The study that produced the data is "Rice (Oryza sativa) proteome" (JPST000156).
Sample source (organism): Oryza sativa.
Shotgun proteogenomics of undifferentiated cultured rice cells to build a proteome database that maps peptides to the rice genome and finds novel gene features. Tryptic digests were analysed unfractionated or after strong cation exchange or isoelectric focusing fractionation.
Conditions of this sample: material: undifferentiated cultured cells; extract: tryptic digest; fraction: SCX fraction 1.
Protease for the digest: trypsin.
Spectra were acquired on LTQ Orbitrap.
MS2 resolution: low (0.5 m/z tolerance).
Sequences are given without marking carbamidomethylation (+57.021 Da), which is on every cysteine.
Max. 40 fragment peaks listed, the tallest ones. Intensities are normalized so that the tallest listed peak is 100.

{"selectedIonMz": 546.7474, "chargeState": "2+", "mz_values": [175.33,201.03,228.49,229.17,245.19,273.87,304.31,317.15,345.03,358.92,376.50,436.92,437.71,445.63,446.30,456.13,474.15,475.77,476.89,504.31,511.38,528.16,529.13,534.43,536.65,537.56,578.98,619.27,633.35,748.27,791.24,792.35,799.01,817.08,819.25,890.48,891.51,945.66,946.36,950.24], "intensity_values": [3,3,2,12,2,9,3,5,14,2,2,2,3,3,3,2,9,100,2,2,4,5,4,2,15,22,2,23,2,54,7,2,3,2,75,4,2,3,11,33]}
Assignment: AAMAEDDLEK [high, 99%]
Molecular formula: C44H73N11O19S
Cleavages seen: 8 of 9
Organism: Oryza sativa
Precursor neutral mass: 1091.480 Da
Ions assigned: 475.77 = y8(2+) | 819.25 = y7 | 748.27 = y6 | 950.24 = y8 | 619.27 = y5 | 537.56 = parent-H2O(2+) | 345.03 = b4 | 946.36 = b9 | 273.87 = b3 | 474.15 = b5 | 317.15 = a4 | 511.38 = y9(2+) | 456.13 = b5-H2O | 817.08 = b8 | 504.31 = y4